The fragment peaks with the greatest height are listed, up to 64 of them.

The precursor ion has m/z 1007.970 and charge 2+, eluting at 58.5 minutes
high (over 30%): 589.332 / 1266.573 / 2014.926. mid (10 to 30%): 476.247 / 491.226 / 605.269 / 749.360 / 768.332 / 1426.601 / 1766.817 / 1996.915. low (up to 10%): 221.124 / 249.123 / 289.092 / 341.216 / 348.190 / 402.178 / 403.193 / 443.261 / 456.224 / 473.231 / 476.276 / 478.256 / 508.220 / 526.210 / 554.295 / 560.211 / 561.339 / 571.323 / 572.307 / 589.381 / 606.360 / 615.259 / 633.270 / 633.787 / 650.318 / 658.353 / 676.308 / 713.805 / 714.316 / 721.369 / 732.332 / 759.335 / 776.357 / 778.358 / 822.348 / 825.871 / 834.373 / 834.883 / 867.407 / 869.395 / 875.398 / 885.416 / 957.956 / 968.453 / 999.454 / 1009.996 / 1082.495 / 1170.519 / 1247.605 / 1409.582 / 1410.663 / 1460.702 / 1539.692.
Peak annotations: 249.123 -> b2, 341.216 -> internal-VQI, 348.190 -> b3, 402.178 -> internal-QIC[Carbamidomethyl], 476.247 -> b4, 491.226 -> y4, 561.339 -> a5, 571.323 -> b5-H2O, 572.307 -> b5-NH3, 589.332 -> b5, 605.269 -> y5, 633.787 -> y11²⁺, 713.805 -> y12²⁺, 721.369 -> a6, 732.332 -> b6-NH3, 749.360 -> b6, 768.332 -> y6, 825.871 -> y14-NH3²⁺, 834.373 -> y14²⁺, 867.407 -> y7, 875.398 -> y15-NH3²⁺, 968.453 -> y8, 999.454 -> p-NH3²⁺, 1082.495 -> y9, 1247.605 -> b11, 1266.573 -> y11, 1409.582 -> y12-NH3, 1410.663 -> b12, 1426.601 -> y12, 1539.692 -> y13, 1766.817 -> y15, 2014.926 -> p
Candidate: TFVQIC[Carbamidomethyl]PSNTVYNPSC[Carbamidomethyl]K
Probability correct: 99%
Also possible: nothing close
PTMs: carbamidomethylation on C6 and carbamidomethylation on C16
Formula: C87H135N23O28S2
Theoretical neutral mass: 2013.9288 Da
Intensity explained: 83%
Measured neutral mass: 2013.925 Da
Order not fixed by the main ion series: T1-F2, P7-S8, P14-K17

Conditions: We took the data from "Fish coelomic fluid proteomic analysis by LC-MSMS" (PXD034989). Digestion of the proteins employed trypsin. The instrument was timsTOF Pro.